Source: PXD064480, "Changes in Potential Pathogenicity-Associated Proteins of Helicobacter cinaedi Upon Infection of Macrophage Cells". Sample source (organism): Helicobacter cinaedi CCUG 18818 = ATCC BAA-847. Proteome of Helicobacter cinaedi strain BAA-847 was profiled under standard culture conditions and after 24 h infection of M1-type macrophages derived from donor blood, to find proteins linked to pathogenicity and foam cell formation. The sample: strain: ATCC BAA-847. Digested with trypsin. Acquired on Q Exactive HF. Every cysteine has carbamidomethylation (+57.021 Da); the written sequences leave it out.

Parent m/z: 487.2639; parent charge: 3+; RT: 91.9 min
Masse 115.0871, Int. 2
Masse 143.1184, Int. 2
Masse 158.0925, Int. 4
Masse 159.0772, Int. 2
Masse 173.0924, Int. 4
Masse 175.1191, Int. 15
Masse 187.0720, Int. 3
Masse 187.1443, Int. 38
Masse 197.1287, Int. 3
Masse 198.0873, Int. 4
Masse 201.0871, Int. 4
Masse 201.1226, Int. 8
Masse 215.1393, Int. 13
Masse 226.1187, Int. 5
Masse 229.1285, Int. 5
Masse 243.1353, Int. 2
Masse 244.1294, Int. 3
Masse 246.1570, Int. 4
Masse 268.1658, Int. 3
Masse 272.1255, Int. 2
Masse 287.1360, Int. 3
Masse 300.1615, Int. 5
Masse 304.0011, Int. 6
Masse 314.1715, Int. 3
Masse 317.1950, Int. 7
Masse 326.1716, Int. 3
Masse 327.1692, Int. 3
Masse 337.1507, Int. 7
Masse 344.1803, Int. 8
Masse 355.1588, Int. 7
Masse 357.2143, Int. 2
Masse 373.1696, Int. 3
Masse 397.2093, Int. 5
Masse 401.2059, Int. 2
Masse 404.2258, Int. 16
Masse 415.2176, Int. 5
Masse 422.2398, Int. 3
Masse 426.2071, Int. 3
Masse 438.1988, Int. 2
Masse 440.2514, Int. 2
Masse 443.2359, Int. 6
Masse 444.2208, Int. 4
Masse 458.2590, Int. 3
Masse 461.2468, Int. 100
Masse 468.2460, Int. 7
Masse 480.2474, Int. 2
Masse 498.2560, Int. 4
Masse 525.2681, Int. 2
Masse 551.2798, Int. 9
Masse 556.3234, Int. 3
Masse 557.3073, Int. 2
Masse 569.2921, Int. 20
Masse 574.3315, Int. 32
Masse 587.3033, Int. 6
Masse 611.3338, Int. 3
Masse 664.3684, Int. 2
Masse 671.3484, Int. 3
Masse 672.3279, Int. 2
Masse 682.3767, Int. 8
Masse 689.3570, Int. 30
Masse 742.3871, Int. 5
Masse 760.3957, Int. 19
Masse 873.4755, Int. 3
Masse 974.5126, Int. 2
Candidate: TLEAATIADLGSAAR
Estimated confidence: very high, 99%
Modifications: none | Formula: C61H106N18O23 | Calculated mass: 1458.7678 Da | Error: +1.4 ppm | Source protein: Chaperonin GroEL (groEL, A0AAI8QI73) | Protein positions: 307-321 | Protein's organism: Helicobacter cinaedi | Order not fixed by the main ion series: T1-L2, A5-T6
Peak annotations: 158.0925 y1-NH3 | 159.0772 internal SA | 173.0924 internal AT | 175.1191 y1 | 187.0720 internal AD | 187.1443 a2 | 197.1287 b2-H2O | 201.0871 internal EA | 215.1393 b2 | 226.1187 internal AAT-H2O | 229.1285 y2-NH3 | 243.1353 internal LE | 244.1294 internal AAT | 246.1570 y2 | 272.1255 internal EAA | 287.1360 internal GSAA | 314.1715 internal LEA | 317.1950 y3 | 326.1716 b3-H2O | 344.1803 b3 | 357.2143 internal AATI | 373.1696 internal EAAT | 397.2093 b4-H2O | 401.2059 internal TIAD | 404.2258 y4 | 415.2176 b4 | 443.2359 y5-H2O | 444.2208 y5-NH3 | 461.2468 y5 | 468.2460 b5-H2O | 556.3234 y6-H2O | 557.3073 y6-NH3 | 569.2921 b6-H2O | 574.3315 y6 | 587.3033 b6 | 671.3484 y7-H2O | 672.3279 y7-NH3 | 682.3767 b7-H2O | 689.3570 y7 | 742.3871 y8-H2O | 760.3957 y8 | 873.4755 y9